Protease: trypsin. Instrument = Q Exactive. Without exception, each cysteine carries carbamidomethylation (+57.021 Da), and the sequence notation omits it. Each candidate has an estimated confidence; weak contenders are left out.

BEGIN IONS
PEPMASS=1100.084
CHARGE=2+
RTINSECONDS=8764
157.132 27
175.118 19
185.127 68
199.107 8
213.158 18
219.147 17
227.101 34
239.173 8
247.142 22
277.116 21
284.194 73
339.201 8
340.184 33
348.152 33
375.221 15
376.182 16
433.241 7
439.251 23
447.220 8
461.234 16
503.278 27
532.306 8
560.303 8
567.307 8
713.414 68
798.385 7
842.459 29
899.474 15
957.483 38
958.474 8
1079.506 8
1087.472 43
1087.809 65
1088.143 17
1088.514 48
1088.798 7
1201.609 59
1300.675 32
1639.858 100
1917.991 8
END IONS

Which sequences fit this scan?
ALVFEPELVLMDEPLGALDK
Confidence: 0.99

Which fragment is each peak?
1639.858: y15+; 284.194: b3+; 713.414: y7+; 185.127: b2+; 1201.609: y11+; 1088.514: y10+; 957.483: y9+; 227.101: int. EP; 340.184: int. PEL; 1300.675: y12+; 842.459: y8+; 157.132: a2+; 503.278: y5+; 439.251: int. PELV; 247.142: int. VF; 277.116: int. FE; 213.158: int. LV; 219.147: int. VF-CO; 376.182: int. VFE; 899.474: b8+; 375.221: y3+; 532.306: a5+; 560.303: b5+; 339.201: int. PLGA; 958.474: y17++; 567.307: int. PLGALD; 199.107: int. EP-CO

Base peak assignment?
Peak at m/z 1639.858, assigned y15+: the last 15 residues (PELVLMDEPLGALDK), charge 1+.

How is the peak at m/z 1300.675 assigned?
m/z 1300.675 corresponds to y12+, i.e. the last 12 residues (VLMDEPLGALDK), charge 1+.

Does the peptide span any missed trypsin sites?
None.

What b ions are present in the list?
b2, b3, b5 and b8.